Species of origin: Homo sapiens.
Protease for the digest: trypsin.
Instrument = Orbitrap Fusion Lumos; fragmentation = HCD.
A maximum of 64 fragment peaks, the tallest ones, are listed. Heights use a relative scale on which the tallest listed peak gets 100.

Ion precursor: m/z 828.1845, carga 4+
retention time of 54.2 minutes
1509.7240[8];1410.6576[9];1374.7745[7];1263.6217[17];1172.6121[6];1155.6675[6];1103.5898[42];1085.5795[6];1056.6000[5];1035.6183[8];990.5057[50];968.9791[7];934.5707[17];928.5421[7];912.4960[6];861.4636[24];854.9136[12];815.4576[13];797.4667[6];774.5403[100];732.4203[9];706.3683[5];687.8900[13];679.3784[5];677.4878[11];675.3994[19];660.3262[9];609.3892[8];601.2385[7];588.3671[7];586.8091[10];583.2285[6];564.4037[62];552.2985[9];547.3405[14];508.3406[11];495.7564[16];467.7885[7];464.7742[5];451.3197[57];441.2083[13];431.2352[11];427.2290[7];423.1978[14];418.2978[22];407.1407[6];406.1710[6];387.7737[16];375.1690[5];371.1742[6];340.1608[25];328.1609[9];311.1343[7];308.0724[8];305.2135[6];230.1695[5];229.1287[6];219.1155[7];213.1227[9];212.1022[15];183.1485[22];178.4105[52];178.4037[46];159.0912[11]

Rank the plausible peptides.
(tmtpro)-LEQGEELC(cam)M(ox)VQAQVPNQTC(cam)PILK(tmtpro), probability 99%

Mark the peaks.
[(212.1022, "internal PN"), (305.2135, "intact tag"), (308.0724, "internal C(cam)M(ox)"), (328.1609, "internal QAQ"), (340.1608, "internal PNQ"), (371.1742, "internal C(cam)PI"), (375.1690, "internal M(ox)VQ"), (387.7737, "y4++"), (407.1407, "internal C(cam)M(ox)V"), (418.2978, "b1"), (427.2290, "internal VQAQ"), (441.2083, "internal PNQT"), (451.3197, "y1"), (467.7885, "y5++"), (547.3405, "b2"), (564.4037, "y2"), (601.2385, "internal PNQTC(cam)"), (675.3994, "b3"), (677.4878, "y3"), (679.3784, "y9-NH3++"), (687.8900, "y9++"), (732.4203, "b4"), (774.5403, "y4"), (861.4636, "b5"), (934.5707, "y5"), (990.5057, "b6"), (1035.6183, "y6"), (1085.5795, "b7-H2O"), (1103.5898, "b7"), (1263.6217, "b8"), (1374.7745, "y9"), (1410.6576, "b9"), (1509.7240, "b10")]

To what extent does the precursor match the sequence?
m/z (calc) = 828.1839; error = +0.8 ppm.